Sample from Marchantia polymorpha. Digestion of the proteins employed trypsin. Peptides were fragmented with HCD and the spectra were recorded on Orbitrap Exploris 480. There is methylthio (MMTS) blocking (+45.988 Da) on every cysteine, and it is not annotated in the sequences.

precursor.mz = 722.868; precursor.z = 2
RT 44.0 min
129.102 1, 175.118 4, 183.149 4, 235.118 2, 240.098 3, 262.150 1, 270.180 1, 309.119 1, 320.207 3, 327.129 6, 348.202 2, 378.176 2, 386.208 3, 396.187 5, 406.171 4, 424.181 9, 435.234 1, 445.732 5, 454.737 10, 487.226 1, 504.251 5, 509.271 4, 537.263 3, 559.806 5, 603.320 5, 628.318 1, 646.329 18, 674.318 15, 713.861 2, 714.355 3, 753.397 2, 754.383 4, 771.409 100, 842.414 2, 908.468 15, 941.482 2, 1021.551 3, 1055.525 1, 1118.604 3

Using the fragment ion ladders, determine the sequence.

Taking the precursor at m/z 722.868 with its charge of 2+, we get a neutral mass of 1443.721 Da.

y series, C-terminal end first, starting from the mass of water plus a proton (19.018):
y1 175.118: +156.100 = R
y2 262.150: +87.032 = S
y4 504.251: +242.101 = a mass that would fit N + Q
y5 603.320: +99.069 = V
y7 771.409: +168.089 = a mass that would fit A + P
y8 908.468: +137.059 = H
y9 1021.551: +113.083 = L/I
y10 1118.604: +97.053 = P
Delta (MH+ - last y): 326.12 = a mass that would fit Y + Y

Reading from the N-terminal end, the b series starts at a proton (1.007):
b? 240.098: +239.091 = an unassigned stretch
b? 327.129: +87.031 = S
b? 424.181: +97.052 = P
b? 537.263: +113.082 = L/I
b? 674.318: +137.055 = H
b? 842.414: +168.096 = a mass that would fit A + P
b? 941.482: +99.068 = V
b? 1055.525: +114.043 = N
(MH+ - H2O) less the final b ion: 371.19 = an unassigned stretch

From b 1055.525, y 262.150 and the neutral mass: 128.06 = Q

What the steps support is {239.091}SPLH{168.096}VNQSR; they leave the rest open. Read L as L or I.

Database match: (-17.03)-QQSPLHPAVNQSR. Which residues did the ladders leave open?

(-17.03)-QQ weighs 239.091, for the gap of 239.091.
PA weighs 168.090, for the gap of 168.096.
Whole peptide: calculated 1443.722 Da, measured 1443.721.

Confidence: very high, 99%
What each peak is: 175.118 y1; 262.150 y2; 504.251 y4; 603.320 y5; 771.409 y7; 386.208 y7++; 908.468 y8; 454.737 y8++; 1021.551 y9; 1118.604 y10; 559.806 y10++; 240.098 b2; 327.129 b3; 424.181 b4; 537.263 b5; 674.318 b6; 842.414 b8; 941.482 b9; 1055.525 b10; 487.226 y4-NH3; 753.397 y7-H2O; 754.383 y7-NH3; 445.732 y8-H2O++; 309.119 b3-H2O; 406.171 b4-H2O; 396.187 a4; 509.271 a5; 646.329 a6; 713.861 precursor-H2O++; 714.355 precursor-NH3++; 235.118 internal HP; 348.202 internal PLH; 435.234 internal SPLH